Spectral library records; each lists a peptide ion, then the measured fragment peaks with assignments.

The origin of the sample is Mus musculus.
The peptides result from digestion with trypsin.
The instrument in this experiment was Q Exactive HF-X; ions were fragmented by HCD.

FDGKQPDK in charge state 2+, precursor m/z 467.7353
129.103 100 (y1-H2O)
120.081 98 (imm. F)
84.082 55 (imm. K-NH3)
147.113 42 (y1)
369.138 41
110.072 34
359.194 28 (y3)
70.066 27 (imm. P)
101.072 26 (imm. Q)
175.120 25
346.664 22
672.369 20 (y6)
787.396 18 (y7)
235.108 18 (a2)
86.097 15
215.494 15
84.045 15 (imm. Q-NH3)
263.102 14 (b2)
576.279 13 (b5)
394.201 13 (y7^2)
692.322 12
470.227 12 (y4-NH3)
336.688 12 (y6^2)
204.135 11
346.161 11
246.156 11
805.400 11
555.260 11
215.468 10
458.733 9 (parent-H2O^2)
72.082 9
591.328 7
582.812 6
788.416 5
609.010 5
848.920 5
90.252 4
Certainty: fairly high, 90%